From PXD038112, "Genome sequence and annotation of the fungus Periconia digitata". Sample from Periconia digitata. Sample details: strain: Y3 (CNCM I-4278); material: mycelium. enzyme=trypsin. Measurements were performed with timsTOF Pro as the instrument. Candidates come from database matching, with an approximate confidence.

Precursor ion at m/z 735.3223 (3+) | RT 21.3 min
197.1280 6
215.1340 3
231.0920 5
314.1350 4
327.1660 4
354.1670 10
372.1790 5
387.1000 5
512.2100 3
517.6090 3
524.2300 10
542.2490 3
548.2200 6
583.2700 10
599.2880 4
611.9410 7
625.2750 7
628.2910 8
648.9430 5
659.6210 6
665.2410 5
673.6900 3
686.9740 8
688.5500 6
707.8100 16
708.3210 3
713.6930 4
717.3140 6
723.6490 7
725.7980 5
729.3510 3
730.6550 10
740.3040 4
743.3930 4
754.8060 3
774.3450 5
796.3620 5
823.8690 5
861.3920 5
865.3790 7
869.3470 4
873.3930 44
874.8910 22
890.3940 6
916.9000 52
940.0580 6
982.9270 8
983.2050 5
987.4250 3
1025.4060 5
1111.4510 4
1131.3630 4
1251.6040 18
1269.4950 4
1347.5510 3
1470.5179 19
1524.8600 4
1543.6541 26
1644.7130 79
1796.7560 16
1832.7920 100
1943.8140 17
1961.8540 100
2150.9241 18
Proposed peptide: EIESTTEYSALDHEHWEK
Confidence in the match: 90%
Chemical formula: C96H138N24O36 | Intensity explained: 59% | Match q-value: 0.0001 | Protein match: Uncharacterized protein (PDIGIT_LOCUS6536, A0A9W4UC53) | Location: 225-242 | Order not shown by the fragments: E1-I2, Y8-A10, L11-D12, H13-E14, H15-K18
Annotated peaks: 599.2880: y4, 865.3790: y6, 707.8100: y11^2, 1543.6541: y12, 1644.7130: y13, 873.3930: y14^2, 1832.7920: y15, 916.9000: y15^2, 1961.8540: y16, 372.1790: b3, 1111.4510: b10, 1943.8140: y16-H2O, 354.1670: b3-H2O, 542.2490: b5-H2O, 215.1340: a2